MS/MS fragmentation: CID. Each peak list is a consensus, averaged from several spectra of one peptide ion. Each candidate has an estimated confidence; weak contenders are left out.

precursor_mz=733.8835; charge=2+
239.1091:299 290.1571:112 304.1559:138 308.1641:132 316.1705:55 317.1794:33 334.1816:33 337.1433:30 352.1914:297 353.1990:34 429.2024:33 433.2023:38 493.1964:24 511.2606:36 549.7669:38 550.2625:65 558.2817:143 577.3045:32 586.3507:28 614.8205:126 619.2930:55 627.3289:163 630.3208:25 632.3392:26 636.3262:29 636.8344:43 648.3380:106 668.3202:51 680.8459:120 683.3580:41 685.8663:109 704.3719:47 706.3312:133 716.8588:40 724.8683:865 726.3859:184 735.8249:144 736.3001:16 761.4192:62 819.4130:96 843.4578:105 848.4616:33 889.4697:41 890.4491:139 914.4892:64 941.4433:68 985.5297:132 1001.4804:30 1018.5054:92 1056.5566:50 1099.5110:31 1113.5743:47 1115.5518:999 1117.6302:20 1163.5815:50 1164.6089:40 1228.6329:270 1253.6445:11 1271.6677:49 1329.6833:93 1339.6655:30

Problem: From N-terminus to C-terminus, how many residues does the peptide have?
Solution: Residue count: 13.

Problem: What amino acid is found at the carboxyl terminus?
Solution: That is arginine (R).

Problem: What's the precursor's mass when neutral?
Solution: Take the m/z, subtract 1.00728, multiply what remains by 2, and you get 1465.752 Da.

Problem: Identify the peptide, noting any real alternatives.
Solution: HTLPQALSSVEER
Estimated confidence: 0.99

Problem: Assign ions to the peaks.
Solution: 239.1091: b2, 304.1559: y2, 334.1816: b3-H2O, 352.1914: b3, 353.1990: b3 M+1, 433.2023: y3, 549.7669: y10-NH3^2, 558.2817: y10^2, 577.3045: b5, 614.8205: y11^2, 619.2930: y5, 630.3208: b6-H2O, 648.3380: b6, 706.3312: y6, 724.8683: parent-H2O^2, 761.4192: b7, 819.4130: y7, 848.4616: b8, 890.4491: y8, 1001.4804: y9-NH3, 1018.5054: y9, 1115.5518: y10, 1163.5815: b11, 1228.6329: y11, 1329.6833: y12

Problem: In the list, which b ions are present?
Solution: b2, b3, b5, b6, b7, b8 and b11.

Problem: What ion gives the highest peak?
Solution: m/z 1115.5518: y10, the last 10 residues (PQALSSVEER), charge 1+.

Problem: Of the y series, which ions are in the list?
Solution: y2, y3, y5, y6, y7, y8, y9, y10, y11 and y12.